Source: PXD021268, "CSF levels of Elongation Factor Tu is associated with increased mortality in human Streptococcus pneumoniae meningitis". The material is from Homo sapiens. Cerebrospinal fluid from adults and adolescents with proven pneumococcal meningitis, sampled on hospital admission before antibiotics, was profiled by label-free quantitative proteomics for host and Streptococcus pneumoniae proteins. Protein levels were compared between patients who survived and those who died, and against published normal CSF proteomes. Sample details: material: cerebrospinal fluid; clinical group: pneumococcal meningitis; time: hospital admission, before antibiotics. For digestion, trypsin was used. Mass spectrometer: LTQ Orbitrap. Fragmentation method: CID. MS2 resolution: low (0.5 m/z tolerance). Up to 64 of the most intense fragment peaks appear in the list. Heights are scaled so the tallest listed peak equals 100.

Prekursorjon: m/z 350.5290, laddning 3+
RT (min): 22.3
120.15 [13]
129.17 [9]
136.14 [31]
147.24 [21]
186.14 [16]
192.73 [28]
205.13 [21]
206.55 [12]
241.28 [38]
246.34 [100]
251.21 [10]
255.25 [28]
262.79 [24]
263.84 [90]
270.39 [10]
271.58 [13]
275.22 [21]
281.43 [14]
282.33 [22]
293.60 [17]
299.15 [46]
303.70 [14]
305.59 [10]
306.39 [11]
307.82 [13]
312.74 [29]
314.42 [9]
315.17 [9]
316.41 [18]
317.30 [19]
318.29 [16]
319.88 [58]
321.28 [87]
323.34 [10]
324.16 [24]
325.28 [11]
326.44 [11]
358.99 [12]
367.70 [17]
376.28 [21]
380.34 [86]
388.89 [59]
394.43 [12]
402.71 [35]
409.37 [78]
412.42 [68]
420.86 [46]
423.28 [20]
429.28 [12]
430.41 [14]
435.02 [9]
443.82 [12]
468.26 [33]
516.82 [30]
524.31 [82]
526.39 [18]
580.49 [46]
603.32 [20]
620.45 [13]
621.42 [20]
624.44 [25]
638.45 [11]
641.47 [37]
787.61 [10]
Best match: [Carbamidomethyl]-KLINDYVK - leaning, 75%; alternatively K[Carbamidomethyl]LINDYVK - doubtful, 15%
Same sequence; the site is what is uncertain.
Protein's organism: Homo sapiens
Assigned peaks, assuming the first: 246.34 (y2); 263.84 (b4^2); 321.28 (b5^2); 524.31 (y4); 409.37 (y3); 412.42 (b3); 319.88 (y5^2); 641.47 (b5); 402.71 (b6^2); 136.14 (imm Y); 262.79 (y4^2); 282.33 (b2-17); 147.24 (y1); 376.28 (y6^2); 621.42 (y5-17); 526.39 (b4); 186.14 (b1); 638.45 (y5); 129.17 (y1-18)